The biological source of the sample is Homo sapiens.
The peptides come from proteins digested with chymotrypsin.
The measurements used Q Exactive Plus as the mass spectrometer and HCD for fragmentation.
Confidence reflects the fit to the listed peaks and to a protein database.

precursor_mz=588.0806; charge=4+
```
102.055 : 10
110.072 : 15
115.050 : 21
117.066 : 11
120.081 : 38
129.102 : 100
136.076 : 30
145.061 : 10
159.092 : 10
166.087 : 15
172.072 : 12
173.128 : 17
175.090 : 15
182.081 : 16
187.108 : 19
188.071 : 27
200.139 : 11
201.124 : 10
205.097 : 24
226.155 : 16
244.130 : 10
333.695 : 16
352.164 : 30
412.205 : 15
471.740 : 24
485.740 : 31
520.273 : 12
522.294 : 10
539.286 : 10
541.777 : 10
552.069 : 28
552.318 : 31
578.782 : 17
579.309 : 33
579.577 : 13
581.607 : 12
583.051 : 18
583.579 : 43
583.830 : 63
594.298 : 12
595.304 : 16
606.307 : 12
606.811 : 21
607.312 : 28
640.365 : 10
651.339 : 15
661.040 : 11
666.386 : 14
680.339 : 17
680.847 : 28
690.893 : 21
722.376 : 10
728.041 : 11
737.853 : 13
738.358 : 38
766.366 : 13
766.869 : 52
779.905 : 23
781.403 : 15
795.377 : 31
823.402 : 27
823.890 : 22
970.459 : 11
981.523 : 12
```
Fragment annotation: prec-NH3++++ = 583.830, prec-H2O++++ = 583.579, b6-H2O = 552.318, Imm-Y = 136.076, y20++++ = 552.069, y12++ = 690.893, y1 = 182.081, y5++ = 333.695, y6 = 781.403, y5 = 666.386, y8 = 981.523, a2 = 117.066, b2 = 145.061, y11++ = 640.365
Candidate: GSPKVTKDGVTVAKSIDLKDKY
ID confidence: 90%
Not ruled out: n/a
Modified residues: none | Theoretical neutral mass: 2348.2951 Da | Precursor error: -0.8 ppm | Bonds covered: 7 of 21 | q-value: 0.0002 | Residues whose order the peaks leave open: G1-S2, P3-V10, V12-K14, S15-I16, L18-K21